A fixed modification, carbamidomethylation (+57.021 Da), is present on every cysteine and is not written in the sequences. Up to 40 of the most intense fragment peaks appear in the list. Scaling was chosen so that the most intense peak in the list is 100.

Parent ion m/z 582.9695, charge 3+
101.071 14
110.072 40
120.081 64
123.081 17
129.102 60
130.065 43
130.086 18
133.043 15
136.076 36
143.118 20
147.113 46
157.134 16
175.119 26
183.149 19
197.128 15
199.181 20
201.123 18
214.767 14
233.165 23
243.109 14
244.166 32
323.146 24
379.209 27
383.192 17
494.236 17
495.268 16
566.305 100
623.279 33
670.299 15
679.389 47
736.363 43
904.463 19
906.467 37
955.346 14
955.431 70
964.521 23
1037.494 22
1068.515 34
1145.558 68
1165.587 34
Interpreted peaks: 110.07 immonium H; 129.10 y1-H2O; 130.09 y1-NH3; 133.04 a1; 147.11 y1; 244.17 y2; 323.15 ANH internal; 383.19 b7-H2O 2+; 495.27 y4; 566.31 y5; 670.30 b6; 679.39 y6; 955.43 b9; 964.52 y9; 1068.52 b10
First choice: CTALHSIGDLIANHPK (prob. 99%)
Mods: only the fixed ones
Monoisotopic mass: 1745.8883 Da
Error: -0.9 ppm
Intensity explained: 45%
Cleavages seen: 8 of 15
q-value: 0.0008
Measured neutral mass: 1745.887 Da

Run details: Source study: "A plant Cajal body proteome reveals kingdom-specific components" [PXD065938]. Material from Nicotiana benthamiana was analysed. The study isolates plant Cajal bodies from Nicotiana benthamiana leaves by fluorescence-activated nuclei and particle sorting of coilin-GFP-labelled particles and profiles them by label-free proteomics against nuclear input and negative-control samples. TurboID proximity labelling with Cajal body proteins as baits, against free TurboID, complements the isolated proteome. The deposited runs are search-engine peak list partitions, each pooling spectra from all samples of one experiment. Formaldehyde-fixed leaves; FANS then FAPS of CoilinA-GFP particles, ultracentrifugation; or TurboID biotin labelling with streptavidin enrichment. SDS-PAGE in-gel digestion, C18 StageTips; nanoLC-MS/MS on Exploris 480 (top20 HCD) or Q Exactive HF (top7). Experimental condition: material: leaf; extract: streptavidin-enriched biotinylated proteins; treatment: biotin labelling; method: Q Exactive HF, top7; pooled peak list. The enzyme used for digestion was trypsin. Fragment m/z values are singly charged equivalents where a charge could be assigned, and as recorded otherwise.